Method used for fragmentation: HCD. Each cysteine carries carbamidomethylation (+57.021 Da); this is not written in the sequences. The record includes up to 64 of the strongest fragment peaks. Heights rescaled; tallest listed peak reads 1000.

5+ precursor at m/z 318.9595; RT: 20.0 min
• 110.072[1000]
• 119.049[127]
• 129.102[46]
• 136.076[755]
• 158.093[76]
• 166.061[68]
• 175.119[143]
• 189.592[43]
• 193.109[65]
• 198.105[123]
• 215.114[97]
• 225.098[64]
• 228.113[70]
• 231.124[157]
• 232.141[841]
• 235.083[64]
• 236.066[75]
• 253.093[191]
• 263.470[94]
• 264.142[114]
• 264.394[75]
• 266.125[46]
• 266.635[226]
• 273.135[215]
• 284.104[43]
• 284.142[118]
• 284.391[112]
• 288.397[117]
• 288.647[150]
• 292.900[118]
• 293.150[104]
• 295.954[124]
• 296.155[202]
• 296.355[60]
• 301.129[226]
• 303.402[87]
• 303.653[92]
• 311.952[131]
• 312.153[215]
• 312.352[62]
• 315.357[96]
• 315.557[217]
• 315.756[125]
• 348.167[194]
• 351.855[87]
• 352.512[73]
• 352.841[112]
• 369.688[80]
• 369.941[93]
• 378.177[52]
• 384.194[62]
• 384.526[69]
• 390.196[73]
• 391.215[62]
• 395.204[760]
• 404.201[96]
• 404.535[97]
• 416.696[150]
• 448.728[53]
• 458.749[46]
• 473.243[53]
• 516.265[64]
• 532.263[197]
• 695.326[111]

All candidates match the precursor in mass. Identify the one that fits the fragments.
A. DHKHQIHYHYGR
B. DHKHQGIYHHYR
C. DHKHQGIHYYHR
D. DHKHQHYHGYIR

Choose A, DHKHQIHYHYGR. Matched ions (b and y): 13 for A, 4 for B, 4 for C and 4 for D.

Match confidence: secure
Peak annotations:
* 110.072 = imm(H)
* 136.076 = imm(Y)
* 158.093 = y1-NH3+
* 175.119 = y1+
* 189.592 = y3-NH3++
* 198.105 = y3++
* 215.114 = y2-NH3+
* 225.098 = a2+
* 232.141 = y2+
* 235.083 = b2-H2O+
* 253.093 = b2+
* 266.125 = internal HQ
* 266.635 = y4++
* 273.135 = internal HY-CO
* 295.954 = y11^5
* 296.155 = y11^5 isotope
* 296.355 = y11^5 2nd isotope
* 301.129 = internal HY
* 315.357 = precursor-H2O^5
* 315.557 = precursor-NH3^5
* 315.756 = precursor-NH3^5 isotope
* 348.167 = y5++
* 378.177 = y3-NH3+
* 395.204 = y3+
* 404.201 = y9+++
* 404.535 = y9+++ isotope
* 416.696 = y6++
* 448.728 = b7++
* 473.243 = y7++
* 516.265 = internal HQIH
* 532.263 = y4+
* 695.326 = y5+